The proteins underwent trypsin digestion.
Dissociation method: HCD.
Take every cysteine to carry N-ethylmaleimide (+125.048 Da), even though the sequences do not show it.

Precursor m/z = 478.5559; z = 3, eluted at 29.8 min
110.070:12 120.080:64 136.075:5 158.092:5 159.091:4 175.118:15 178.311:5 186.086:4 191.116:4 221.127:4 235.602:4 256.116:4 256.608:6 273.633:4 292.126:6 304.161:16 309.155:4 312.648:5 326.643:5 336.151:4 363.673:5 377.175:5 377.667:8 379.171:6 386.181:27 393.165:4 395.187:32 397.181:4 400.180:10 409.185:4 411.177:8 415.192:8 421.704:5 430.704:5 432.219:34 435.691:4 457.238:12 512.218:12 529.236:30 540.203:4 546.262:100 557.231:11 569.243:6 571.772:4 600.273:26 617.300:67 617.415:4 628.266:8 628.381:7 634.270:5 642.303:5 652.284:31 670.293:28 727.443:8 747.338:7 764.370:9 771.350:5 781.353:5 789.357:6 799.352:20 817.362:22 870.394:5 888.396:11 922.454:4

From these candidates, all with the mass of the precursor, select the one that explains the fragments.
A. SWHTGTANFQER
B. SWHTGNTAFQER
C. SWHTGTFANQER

C, sequence SWHTGTFANQER. Count the b and y ions that match: 9 for A, 7 for B and 15 for C.

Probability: 99%
Annotation:
110.070: H immonium
120.080: F immonium
158.092: y1-NH3
159.091: W immonium
175.118: y1
186.086: internal AN
273.633: y4 2+
304.161: y2
309.155: y5 2+
326.643: b6-H2O 2+
393.165: b3-H2O
397.181: internal HTGT
400.180: b7-H2O 2+
409.185: b7 2+
411.177: b3
415.192: y3-NH3
432.219: y3
435.691: b8-H2O 2+
512.218: b4
529.236: y4-NH3
546.262: y4
557.231: b10-NH3 2+
569.243: b5
571.772: y10-H2O 2+
600.273: y5-NH3
617.300: y5
642.303: a6
652.284: b6-H2O
670.293: b6
747.338: y6-NH3
764.370: y6
799.352: b7-H2O
817.362: b7
870.394: b8-H2O
888.396: b8